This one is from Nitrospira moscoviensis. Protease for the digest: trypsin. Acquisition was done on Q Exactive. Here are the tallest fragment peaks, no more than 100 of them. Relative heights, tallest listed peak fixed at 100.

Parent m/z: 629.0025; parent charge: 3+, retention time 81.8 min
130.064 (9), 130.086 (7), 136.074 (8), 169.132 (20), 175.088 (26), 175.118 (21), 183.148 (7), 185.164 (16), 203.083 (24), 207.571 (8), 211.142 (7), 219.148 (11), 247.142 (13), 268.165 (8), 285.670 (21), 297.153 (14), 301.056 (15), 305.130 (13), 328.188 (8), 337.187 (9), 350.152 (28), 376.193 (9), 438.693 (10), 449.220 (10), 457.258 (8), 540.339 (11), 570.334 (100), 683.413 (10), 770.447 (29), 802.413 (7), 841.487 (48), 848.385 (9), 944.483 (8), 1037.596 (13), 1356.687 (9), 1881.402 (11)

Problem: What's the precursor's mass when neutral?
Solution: 1883.986 Da, which is the difference m/z − 1.00728 multiplied by 3.

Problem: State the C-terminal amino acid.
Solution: That is arginine (R).

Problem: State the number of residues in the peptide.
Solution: 18 residues in total.

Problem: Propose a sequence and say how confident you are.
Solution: AMFVVGENPVASLPAQVR
Chance of being right: 99%

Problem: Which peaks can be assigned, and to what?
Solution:
175.118,y1
570.334,y5
285.670,y5^2
683.413,y6
770.447,y7
841.487,y8
1037.596,y10
203.083,b2
350.152,b3
449.220,b4
848.385,b8
175.088,a2
183.148,LP-CO internal
211.142,LP internal
219.148,FV-CO internal
247.142,FV internal
268.165,PVA internal
297.153,PAQ internal

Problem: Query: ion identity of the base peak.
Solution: The peak at m/z 570.334 comes from y5, that is, the last 5 residues (PAQVR), charge 1+.